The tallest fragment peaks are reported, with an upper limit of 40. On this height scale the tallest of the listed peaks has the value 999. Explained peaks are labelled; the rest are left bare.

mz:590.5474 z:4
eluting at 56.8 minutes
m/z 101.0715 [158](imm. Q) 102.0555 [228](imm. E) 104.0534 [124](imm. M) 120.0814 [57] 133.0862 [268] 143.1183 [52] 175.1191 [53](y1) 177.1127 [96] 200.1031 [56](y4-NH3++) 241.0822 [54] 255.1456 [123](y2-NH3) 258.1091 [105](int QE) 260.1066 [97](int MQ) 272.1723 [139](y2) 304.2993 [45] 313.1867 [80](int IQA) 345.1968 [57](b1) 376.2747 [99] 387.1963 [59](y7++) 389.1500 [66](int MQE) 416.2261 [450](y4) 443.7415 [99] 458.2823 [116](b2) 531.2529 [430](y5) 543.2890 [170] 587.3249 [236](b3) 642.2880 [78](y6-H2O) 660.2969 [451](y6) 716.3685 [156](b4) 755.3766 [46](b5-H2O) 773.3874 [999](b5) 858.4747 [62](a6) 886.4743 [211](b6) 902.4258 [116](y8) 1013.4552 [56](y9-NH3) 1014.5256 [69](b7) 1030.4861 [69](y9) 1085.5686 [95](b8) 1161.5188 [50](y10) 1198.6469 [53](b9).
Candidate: [TMT6plex]-DLEEGIQALMQELEDGSPR (very high, 99%)
Modifications: a TMT 6/10/11-plex tag on the N-terminus; Theoretical neutral mass: 2358.1576 Da; Precursor mass error: +1.2 ppm; Share of listed intensity explained: 84%; Backbone bonds with an ion: 17 of 18; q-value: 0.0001; Precursor neutral mass: 2358.160 Da; Order not shown by the fragments: G16-S17

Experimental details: Sample organism: Rattus norvegicus. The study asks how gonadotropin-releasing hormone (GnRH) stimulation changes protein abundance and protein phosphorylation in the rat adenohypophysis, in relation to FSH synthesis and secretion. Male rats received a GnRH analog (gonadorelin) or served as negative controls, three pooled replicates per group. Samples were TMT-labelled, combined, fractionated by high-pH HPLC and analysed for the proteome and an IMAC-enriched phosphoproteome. Sample conditions: material: adenohypophysis; multiplexed conditions: negative control and GnRH (gonadorelin) treated. Protease for the digest: trypsin. The mass spectrometer used was Q Exactive HF, with HCD as the fragmentation method.